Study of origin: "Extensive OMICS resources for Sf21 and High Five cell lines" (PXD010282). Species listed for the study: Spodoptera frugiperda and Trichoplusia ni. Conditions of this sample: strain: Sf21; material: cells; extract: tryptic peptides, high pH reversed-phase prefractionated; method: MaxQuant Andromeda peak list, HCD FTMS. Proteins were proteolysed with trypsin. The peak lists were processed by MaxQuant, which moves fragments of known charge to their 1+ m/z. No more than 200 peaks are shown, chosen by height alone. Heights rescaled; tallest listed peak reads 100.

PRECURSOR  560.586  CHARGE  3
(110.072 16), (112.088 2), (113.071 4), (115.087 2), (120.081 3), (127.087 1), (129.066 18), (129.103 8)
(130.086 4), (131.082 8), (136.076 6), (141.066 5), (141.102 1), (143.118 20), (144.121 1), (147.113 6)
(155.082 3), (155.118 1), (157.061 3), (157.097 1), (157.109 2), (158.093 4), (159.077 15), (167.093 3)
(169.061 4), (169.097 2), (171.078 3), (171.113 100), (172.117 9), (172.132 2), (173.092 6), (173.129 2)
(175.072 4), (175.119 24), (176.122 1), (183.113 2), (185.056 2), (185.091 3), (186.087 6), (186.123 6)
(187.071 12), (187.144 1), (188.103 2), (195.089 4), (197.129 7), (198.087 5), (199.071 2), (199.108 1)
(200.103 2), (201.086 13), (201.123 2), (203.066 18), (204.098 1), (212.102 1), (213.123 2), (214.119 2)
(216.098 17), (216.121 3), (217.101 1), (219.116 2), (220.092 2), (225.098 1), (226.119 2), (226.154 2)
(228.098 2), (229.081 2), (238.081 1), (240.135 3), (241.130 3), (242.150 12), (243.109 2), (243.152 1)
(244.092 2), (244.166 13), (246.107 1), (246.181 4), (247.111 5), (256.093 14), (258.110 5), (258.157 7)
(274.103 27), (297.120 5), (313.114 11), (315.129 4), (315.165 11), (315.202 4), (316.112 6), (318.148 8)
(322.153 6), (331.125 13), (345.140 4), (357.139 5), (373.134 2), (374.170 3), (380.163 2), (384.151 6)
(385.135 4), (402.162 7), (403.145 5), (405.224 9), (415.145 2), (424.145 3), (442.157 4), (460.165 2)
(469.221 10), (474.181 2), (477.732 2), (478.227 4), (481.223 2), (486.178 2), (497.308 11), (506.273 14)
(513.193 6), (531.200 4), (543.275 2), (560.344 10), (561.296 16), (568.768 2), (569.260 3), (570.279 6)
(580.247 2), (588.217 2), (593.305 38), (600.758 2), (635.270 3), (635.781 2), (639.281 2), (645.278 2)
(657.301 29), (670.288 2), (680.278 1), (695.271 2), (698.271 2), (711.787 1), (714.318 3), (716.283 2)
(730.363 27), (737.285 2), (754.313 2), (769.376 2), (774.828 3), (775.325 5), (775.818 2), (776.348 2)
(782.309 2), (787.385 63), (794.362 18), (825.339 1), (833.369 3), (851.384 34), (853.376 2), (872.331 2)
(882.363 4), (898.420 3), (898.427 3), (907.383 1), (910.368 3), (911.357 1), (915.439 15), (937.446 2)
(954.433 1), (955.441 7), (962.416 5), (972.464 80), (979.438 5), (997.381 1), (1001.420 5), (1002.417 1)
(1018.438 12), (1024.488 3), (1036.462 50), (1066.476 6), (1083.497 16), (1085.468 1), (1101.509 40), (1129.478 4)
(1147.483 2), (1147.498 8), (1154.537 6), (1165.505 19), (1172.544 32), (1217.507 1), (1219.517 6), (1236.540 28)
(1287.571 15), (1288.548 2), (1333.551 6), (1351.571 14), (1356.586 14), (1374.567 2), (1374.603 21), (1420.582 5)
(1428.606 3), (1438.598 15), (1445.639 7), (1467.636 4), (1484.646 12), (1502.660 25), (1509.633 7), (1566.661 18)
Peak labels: 110.072 imm(H); 112.088 imm(R-17); 120.081 imm(F); 143.118 a(2); 144.121 a(2)+i; 157.109 y(1)-18; 158.093 y(1)-17; 171.113 b(2); 172.117 b(2)+i; 175.119 y(1); 176.122 y(1)+i; 198.087 int. GAS-18; 216.098 int. GAS; 217.101 int. GAS+i; 242.150 b(3); 243.109 int. GQG; 243.152 b(3)+i; 256.093 int. ASD-18; 258.110 int. AEG; 258.157 y(2)-64; 274.103 int. ASD; 297.120 int. EGQ-18; 315.129 int. EGQ; 316.112 int. DAE; 322.153 y(2); 331.125 int. GASD; 345.140 int. ASDA; 373.134 int. DAEG; 403.145 int. SDAE; 405.224 y(3)-64; 469.221 y(3); 481.223 y(8)-18^2; 506.273 y(4)-64; 593.305 y(5)-64; 657.301 y(5); 730.363 y(6)-64; 774.828 y(15)-18^2; 775.325 y(15)-17^2; 776.348 y(6)-18; 787.385 y(7)-64; 794.362 y(6); 833.369 y(7)-18; 851.384 y(7); 915.439 y(8)-64; 962.416 y(8)-17; 972.464 y(9)-64; 979.438 y(8); 1036.462 y(9); 1101.509 y(10)-64; 1147.498 y(10)-18; 1165.505 y(10); 1172.544 y(11)-64; 1219.517 y(11)-17; 1236.540 y(11); 1287.571 y(12)-64; 1333.551 y(12)-18; 1351.571 y(12); 1374.603 y(13)-64; 1420.582 y(13)-18; 1438.598 y(13); 1445.639 y(14)-64; 1502.660 y(15)-64; 1509.633 y(14); 1566.661 y(15)
Interpretation: IGASDAEGQGHSTFM[+15.9949]R
Chance of being right: 0.99
Competing matches: none
Monoisotopic mass: 1678.7369 Da
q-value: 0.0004
Residues the ladder does not order: S12-T13